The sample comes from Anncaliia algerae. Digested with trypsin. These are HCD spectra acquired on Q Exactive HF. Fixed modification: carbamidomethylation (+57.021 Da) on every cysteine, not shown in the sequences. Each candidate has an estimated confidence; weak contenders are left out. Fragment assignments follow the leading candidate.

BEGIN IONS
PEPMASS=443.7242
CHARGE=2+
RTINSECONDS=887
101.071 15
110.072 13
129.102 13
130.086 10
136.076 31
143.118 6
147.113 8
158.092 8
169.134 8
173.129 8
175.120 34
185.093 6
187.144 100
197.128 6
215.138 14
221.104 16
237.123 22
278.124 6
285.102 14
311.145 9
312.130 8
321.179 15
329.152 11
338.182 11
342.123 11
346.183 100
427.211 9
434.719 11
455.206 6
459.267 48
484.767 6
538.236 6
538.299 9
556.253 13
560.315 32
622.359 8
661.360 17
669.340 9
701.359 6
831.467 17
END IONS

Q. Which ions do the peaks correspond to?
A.
175.12: y1
338.18: y2
538.30: y4
701.36: y5
101.07: a1
158.09: a2
434.72: precursor-H2O++
136.08: imm. Y

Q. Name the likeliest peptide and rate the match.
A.
1. QGYSIYR	95%

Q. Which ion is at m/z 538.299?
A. m/z 538.299: y4, the last 4 residues (SIYR), charge 1+.

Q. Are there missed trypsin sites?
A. None present.

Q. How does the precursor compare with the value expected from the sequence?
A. Calc. m/z 443.7245, error -0.7 ppm.

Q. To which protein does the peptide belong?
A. Ribosomal protein L15 (H312_01557, A0A059F1H3), residues 57 to 63.